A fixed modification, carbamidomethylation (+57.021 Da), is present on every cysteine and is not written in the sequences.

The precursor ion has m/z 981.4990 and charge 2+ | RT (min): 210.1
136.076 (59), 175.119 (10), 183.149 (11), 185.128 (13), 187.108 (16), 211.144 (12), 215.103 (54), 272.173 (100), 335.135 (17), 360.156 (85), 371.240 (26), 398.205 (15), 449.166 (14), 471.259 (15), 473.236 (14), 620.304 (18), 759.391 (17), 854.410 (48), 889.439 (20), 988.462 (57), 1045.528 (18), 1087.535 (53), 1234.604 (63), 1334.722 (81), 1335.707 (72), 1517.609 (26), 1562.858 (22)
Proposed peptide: LAAPFDLFVNDAFGTAHR
ID confidence: fairly confident, 90%
Chemical formula: C91H132N24O25 | Theoretical neutral mass: 1960.9795 Da | Precursor mass error: +2.0 ppm | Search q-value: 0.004 | Precursor neutral mass: 1960.983 Da | Stretches of unproven order: L1-A2, A3-L7, N10-D11, A12-H17
Peak annotations: 175.119 -> y1; 759.391 -> y7; 988.462 -> y9; 1087.535 -> y10; 1234.604 -> y11; 889.439 -> y16 2+; 185.128 -> b2; 360.156 -> internal PFD

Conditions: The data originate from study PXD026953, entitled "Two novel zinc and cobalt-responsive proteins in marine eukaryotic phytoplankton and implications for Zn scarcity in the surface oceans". Recorded for this sample: organism: Thalassiosira pseudonana; strain: CCMP1335; material: whole cells; treatment: zinc added (no cobalt); time: log phase; medium: EDTA-buffered trace metal seawater medium. The proteins had been digested by trypsin. The experiment used Q Exactive as its mass spectrometer.